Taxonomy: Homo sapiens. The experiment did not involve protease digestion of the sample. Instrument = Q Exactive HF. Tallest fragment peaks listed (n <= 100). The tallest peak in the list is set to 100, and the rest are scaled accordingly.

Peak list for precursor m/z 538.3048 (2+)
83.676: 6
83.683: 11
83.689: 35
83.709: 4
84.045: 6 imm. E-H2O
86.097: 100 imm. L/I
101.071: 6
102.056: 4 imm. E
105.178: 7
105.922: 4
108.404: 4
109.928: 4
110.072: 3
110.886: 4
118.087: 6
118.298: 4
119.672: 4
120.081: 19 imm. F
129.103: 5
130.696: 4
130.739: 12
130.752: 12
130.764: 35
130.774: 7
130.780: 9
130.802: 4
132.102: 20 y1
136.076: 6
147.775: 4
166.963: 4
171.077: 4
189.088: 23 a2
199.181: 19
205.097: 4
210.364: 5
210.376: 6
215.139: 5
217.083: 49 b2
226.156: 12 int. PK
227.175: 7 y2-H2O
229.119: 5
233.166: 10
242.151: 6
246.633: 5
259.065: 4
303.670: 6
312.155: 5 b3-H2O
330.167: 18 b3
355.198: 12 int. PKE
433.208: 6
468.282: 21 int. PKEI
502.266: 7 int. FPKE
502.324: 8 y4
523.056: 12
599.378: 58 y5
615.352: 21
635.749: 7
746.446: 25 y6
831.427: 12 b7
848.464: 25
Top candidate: SEIFPKEIL [99%]
Formula: C51H82N10O15
Calculated monoisotopic mass: 1074.5961 Da
Share of listed intensity explained: 54%
Bonds covered: 6 of 8
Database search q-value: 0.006